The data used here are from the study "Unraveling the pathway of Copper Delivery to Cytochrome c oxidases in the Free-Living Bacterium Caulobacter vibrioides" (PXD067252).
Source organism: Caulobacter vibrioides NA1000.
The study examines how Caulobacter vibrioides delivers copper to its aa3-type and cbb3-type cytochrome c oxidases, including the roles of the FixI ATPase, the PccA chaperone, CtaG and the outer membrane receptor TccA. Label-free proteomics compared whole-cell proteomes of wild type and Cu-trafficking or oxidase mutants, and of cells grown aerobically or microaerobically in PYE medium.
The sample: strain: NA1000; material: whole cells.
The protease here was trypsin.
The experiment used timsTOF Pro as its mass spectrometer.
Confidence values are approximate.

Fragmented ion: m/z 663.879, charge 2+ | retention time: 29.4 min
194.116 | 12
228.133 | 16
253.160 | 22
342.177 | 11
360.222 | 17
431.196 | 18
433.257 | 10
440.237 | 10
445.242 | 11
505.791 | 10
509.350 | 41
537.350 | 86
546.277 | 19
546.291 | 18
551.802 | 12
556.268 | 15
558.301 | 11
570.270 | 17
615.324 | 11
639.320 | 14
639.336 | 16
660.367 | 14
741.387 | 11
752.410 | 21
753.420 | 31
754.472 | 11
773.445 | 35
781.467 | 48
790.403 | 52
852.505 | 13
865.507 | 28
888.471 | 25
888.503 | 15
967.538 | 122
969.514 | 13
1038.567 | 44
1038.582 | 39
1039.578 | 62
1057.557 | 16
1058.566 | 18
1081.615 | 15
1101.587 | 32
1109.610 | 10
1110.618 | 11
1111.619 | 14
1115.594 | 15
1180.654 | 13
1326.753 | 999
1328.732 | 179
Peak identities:
ion	m/z
y4	360.222
y6	546.291
y8	790.403
y11	1057.557
b5	537.350
b7	781.467
b8	852.505
b9	967.538
b10	1038.567
b11	1109.610
b12	1180.654
a5	509.350
a11	1081.615
precursor	1326.753
y11 M+1	1058.566
b11 M+1	1110.618
b11 M+2	1111.619
Peptide: IRPVAPFADAAAK [99%]
Mods: none
Formula: C61H99N17O16
Monoisotopic mass: 1325.7456 Da
Explained intensity: 67%
Bonds covered: 8 of 12
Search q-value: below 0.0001
Source protein: Methyltransferase (CCNA_02199, A0A0H3C9T1)
Species: Caulobacter vibrioides
Precursor neutral mass: 1325.743 Da
Residues the ladder does not order: I1-R2, P3-A5, P6-F7
Probably co-isolated: VGANVDIKDLER/2 at m/z 664.86, with b3 228.133, b4 342.177, b6 556.268, y5 660.367, y6 773.445, y7 888.471, y9 1101.587